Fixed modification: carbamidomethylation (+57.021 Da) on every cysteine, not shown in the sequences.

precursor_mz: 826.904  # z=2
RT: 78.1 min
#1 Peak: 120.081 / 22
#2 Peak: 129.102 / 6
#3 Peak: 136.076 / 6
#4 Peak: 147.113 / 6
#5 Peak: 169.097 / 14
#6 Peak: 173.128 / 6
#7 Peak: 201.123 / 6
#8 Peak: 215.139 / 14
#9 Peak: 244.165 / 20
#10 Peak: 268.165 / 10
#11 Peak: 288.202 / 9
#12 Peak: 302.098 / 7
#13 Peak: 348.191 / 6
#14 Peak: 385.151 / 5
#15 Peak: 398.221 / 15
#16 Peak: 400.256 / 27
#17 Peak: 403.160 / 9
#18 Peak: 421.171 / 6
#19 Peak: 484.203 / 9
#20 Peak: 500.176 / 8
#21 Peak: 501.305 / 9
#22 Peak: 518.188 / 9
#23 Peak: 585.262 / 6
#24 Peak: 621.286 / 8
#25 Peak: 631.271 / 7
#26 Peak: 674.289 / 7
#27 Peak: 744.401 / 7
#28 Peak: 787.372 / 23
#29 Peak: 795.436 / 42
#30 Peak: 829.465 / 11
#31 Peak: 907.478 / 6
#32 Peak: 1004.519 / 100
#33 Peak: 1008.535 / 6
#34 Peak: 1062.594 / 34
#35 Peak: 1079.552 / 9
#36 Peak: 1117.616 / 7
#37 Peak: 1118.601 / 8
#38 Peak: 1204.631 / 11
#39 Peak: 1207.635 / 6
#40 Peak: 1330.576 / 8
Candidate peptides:
1. EDGFSLPYGWTPGVK: 99%
Molecular formula: C78H109N17O23
Calculated monoisotopic mass: 1651.7882 Da
Organism: Homo sapiens
Precursor neutral mass: 1651.793 Da
Order taken from the database: E1-G3, G9-W10, P12-V14
Matched peaks:
#1 Peak: 120.081 / 22 "imm. F"
#2 Peak: 129.102 / 6 "y1-H2O"
#3 Peak: 136.076 / 6 "imm. Y"
#4 Peak: 147.113 / 6 "y1"
#5 Peak: 169.097 / 14 "unassigned"
#6 Peak: 173.128 / 6 "internal SL-CO"
#7 Peak: 201.123 / 6 "internal SL"
#8 Peak: 215.139 / 14 "unassigned"
#9 Peak: 244.165 / 20 "unassigned"
#10 Peak: 268.165 / 10 "unassigned"
#11 Peak: 288.202 / 9 "unassigned"
#12 Peak: 302.098 / 7 "b3"
#13 Peak: 348.191 / 6 "internal FSL"
#14 Peak: 385.151 / 5 "unassigned"
#15 Peak: 398.221 / 15 "unassigned"
#16 Peak: 400.256 / 27 "y4"
#17 Peak: 403.160 / 9 "unassigned"
#18 Peak: 421.171 / 6 "unassigned"
#19 Peak: 484.203 / 9 "unassigned"
#20 Peak: 500.176 / 8 "unassigned"
#21 Peak: 501.305 / 9 "y5"
#22 Peak: 518.188 / 9 "b5-H2O"
#23 Peak: 585.262 / 6 "unassigned"
#24 Peak: 621.286 / 8 "unassigned"
#25 Peak: 631.271 / 7 "b6-H2O"
#26 Peak: 674.289 / 7 "unassigned"
#27 Peak: 744.401 / 7 "y7"
#28 Peak: 787.372 / 23 "unassigned"
#29 Peak: 795.436 / 42 "unassigned"
#30 Peak: 829.465 / 11 "unassigned"
#31 Peak: 907.478 / 6 "y8"
#32 Peak: 1004.519 / 100 "y9"
#33 Peak: 1008.535 / 6 "unassigned"
#34 Peak: 1062.594 / 34 "unassigned"
#35 Peak: 1079.552 / 9 "unassigned"
#36 Peak: 1117.616 / 7 "y10"
#37 Peak: 1118.601 / 8 "unassigned"
#38 Peak: 1204.631 / 11 "y11"
#39 Peak: 1207.635 / 6 "unassigned"
#40 Peak: 1330.576 / 8 "unassigned"

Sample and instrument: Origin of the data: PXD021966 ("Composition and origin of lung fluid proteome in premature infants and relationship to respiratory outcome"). Taxon: Homo sapiens. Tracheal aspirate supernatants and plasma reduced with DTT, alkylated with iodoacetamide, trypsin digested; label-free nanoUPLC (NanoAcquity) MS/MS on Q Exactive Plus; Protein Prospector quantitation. Sample conditions: material: tracheal aspirate; clinical group: intubated premature infant with lung injury. The protease here was trypsin. Fragment ions were generated by HCD.